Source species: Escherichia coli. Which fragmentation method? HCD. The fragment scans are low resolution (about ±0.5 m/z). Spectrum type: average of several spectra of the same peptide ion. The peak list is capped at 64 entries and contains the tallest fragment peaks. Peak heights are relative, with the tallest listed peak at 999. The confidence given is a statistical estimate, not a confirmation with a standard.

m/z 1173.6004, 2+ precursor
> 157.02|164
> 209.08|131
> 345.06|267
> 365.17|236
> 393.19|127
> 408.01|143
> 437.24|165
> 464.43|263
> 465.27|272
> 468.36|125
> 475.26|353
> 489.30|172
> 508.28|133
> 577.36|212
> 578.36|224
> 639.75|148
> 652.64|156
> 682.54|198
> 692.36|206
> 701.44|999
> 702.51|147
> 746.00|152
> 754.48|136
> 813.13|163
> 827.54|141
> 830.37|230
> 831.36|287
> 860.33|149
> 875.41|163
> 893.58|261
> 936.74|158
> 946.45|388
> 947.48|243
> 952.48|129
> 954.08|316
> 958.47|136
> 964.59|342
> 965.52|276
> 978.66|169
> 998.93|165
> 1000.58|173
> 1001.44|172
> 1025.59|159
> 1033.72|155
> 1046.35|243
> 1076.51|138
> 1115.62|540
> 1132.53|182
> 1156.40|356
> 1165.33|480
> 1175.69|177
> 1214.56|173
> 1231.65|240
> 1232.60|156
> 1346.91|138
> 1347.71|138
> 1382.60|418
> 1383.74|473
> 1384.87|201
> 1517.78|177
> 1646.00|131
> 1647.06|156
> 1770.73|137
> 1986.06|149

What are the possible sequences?
AIAHALDNSAPAVDGIEPELQSK
Estimated confidence: 99%

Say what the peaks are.
a2 157.02, a4 365.17, b4 393.19, y4 475.26, b6 577.36, b7 692.36, y6 701.44, y6 M+1 702.51, y7 830.37, b9-H2O 875.41, b9 893.58, b10-H2O 946.45, b10 964.59, y9 1000.58, y20²⁺ 1046.35, y10 1115.62, b12 1132.53, y11 1214.56, b13 1231.65, b13 M+1 1232.60, y13 1382.60

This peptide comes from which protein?
NADH-quinone oxidoreductase subunit G (nuoG, P33602), residues 460 to 482.

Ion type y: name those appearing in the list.
y4, y6, y7, y9, y10, y11, y13 and y20.

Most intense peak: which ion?
For m/z 701.44, the assignment is y6: the last 6 residues (PELQSK), charge 1+.